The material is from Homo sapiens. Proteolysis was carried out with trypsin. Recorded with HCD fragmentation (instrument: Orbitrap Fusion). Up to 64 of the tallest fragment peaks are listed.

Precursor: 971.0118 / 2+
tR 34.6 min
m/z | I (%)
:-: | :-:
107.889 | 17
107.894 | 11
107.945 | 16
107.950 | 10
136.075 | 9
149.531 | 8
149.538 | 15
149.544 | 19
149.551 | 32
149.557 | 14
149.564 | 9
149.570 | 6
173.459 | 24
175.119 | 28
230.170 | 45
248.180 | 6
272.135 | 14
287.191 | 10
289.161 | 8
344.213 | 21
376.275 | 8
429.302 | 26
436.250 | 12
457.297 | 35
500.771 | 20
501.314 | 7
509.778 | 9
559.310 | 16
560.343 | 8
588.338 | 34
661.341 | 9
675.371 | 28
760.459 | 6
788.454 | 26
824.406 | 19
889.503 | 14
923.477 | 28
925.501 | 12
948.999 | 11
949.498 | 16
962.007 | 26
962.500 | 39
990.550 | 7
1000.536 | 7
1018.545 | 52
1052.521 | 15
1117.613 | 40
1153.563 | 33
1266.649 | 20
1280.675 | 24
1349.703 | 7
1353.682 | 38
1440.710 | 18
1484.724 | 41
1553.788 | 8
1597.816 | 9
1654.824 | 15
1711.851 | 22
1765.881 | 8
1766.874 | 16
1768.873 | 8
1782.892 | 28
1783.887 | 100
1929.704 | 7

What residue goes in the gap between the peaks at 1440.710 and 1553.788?
Subtraction gives 113.078, which matches the residue mass of leucine or isoleucine (L/I) (113.084).

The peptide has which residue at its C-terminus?
Arginine (R).

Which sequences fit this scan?
1. [TMT6plex]-GGIMSLTEVYC[Carbamidomethyl]LVNR | confident, 99%

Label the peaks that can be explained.
y1 = 175.119; y2 = 289.161; y4 = 501.314; y5 = 661.341; y6 = 824.406; y7 = 923.477; y8 = 1052.521; y9 = 1153.563; y10 = 1266.649; y11 = 1353.682; y12 = 1484.724; y13 = 1597.816; y14 = 1654.824; b1 = 287.191; b2 = 344.213; b3 = 457.297; b4 = 588.338; b5 = 675.371; b6 = 788.454; b7 = 889.503; b8 = 1018.545; b9 = 1117.613; b10 = 1280.675; b11 = 1440.710; b12 = 1553.788; y2-NH3 = 272.135; b8-H2O = 1000.536; a3 = 429.302; a4 = 560.343; a6 = 760.459; a8 = 990.550; precursor-H2O++ = 962.007; precursor-NH3++ = 962.500; immonium Y = 136.075; whole tag = 230.170

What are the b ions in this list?
b1, b2, b3, b4, b5, b6, b7, b8, b9, b10, b11 and b12.

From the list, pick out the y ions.
y1, y2, y4, y5, y6, y7, y8, y9, y10, y11, y12, y13 and y14.

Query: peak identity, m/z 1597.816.
The signal at m/z 1597.816 corresponds to y13, namely the last 13 residues (IMSLTEVYCLVNR), charge 1+.